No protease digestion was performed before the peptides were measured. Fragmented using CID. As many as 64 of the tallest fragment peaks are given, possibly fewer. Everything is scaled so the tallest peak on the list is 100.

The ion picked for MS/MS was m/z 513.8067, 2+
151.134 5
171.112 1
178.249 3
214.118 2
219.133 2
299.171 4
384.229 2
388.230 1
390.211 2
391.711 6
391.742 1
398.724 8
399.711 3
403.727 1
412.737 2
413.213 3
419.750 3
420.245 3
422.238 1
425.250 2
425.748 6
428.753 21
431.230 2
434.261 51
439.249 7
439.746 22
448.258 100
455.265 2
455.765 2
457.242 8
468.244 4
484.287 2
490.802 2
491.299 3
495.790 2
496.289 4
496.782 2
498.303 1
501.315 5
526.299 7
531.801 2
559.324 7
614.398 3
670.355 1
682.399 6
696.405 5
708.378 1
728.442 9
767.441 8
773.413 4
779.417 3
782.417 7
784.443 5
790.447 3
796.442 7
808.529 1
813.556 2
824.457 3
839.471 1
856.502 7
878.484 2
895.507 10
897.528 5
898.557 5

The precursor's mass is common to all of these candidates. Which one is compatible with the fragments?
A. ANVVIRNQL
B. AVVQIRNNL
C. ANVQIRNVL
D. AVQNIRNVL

AVQNIRNVL, choice D.

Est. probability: 99%
Peaks accounted for: {"b2": 171.112, "int NV": 214.118, "b3": 299.171, "b7-NH3 2+": 390.211, "b7 2+": 398.724, "b4": 413.213, "y7 2+": 428.753, "b8-H2O 2+": 439.249, "b8-NH3 2+": 439.746, "b8 2+": 448.258, "y4-NH3": 484.287, "a5": 498.303, "y4": 501.315, "b5": 526.299, "y5": 614.398, "b6": 682.399, "y6": 728.442, "b7-NH3": 779.417, "b7": 796.442, "y7-NH3": 839.471, "y7": 856.502, "b8-NH3": 878.484, "b8": 895.507}
Likely interfering peptide: LPRETVAGAL (2+), giving b4 496.289, b6 696.405, b7 767.441, b8 824.457